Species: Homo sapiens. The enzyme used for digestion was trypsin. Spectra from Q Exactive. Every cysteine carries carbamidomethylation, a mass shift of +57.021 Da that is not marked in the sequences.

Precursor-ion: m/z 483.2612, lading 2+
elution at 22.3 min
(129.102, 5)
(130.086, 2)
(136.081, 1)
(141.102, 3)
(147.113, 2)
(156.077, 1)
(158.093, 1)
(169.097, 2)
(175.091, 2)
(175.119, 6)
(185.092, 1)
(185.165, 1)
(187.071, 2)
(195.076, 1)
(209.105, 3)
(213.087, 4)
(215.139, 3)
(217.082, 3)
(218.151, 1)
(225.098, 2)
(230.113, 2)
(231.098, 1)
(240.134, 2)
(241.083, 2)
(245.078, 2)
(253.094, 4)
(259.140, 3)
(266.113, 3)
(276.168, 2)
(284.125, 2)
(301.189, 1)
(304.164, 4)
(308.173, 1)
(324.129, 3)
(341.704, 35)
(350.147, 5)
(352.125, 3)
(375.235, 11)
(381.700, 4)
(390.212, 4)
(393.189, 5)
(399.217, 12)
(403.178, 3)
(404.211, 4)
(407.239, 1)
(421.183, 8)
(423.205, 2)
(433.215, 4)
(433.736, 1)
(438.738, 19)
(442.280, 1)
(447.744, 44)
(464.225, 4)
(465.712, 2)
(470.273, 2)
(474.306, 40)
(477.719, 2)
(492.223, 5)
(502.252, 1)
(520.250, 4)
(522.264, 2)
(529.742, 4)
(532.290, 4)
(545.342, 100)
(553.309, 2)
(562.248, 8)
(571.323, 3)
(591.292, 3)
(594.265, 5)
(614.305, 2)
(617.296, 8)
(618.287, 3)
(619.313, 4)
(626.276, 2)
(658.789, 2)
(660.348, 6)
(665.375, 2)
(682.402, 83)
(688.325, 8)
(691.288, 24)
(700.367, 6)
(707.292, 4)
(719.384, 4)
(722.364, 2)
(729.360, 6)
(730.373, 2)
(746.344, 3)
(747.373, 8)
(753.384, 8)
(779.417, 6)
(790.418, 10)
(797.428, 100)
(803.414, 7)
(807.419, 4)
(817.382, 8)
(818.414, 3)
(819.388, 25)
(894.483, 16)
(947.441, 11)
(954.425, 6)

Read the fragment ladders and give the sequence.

Precursor (2+) at m/z 483.2612: neutral mass 964.508 Da.

y series, reading in from the C-terminus, initial value water plus a proton (19.018):
y1 175.119: +156.101 = R
y2 276.168: +101.049 = T
y3 375.235: +99.067 = V
y4 474.306: +99.071 = V
y5 545.342: +71.036 = A
y6 682.402: +137.060 = H
y7 797.428: +115.026 = tentatively D
y8 894.483: +97.055 = P
The last y ion falls 71.03 short of MH+, which corresponds to A

Beginning at a proton (1.007), read the b ions from the N-terminus:
b2 169.097: +168.090 = a gap that could be A + P
b3 284.125: +115.028 = tentatively D
b4 421.183: +137.058 = H
b5 492.223: +71.040 = A
b6 591.292: +99.069 = V
Whole peptide (MH+, less water) minus the last b ion: 356.21 = a gap that this step does not resolve

So far the sequence reads AP<115.028>HAVVTR, with masses in place of the unread parts.

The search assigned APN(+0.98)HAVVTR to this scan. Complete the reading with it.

115.028: N(+0.98), 115.027 by calculation
Peptide mass: 964.509 Da (calculated).

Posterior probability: 0.99
Fragment matches:
175.119,y1
276.168,y2
375.235,y3
474.306,y4
545.342,y5
682.402,y6
341.704,y6 2+
797.428,y7
399.217,y7 2+
894.483,y8
447.744,y8 2+
169.097,b2
284.125,b3
421.183,b4
492.223,b5
591.292,b6
158.093,y1-NH3
259.140,y2-NH3
665.375,y6-NH3
779.417,y7-H2O
390.212,y7-H2O 2+
438.738,y8-H2O 2+
266.113,b3-H2O
403.178,b4-H2O
141.102,a2
393.189,a4
464.225,a5
185.092,int PN(+0.98)-CO
209.105,int HA
213.087,int PN(+0.98)
225.098,int N(+0.98)H-CO
253.094,int N(+0.98)H
308.173,int HAV
324.129,int N(+0.98)HA
350.147,int PN(+0.98)H
407.239,int HAVV
520.250,int PN(+0.98)HAV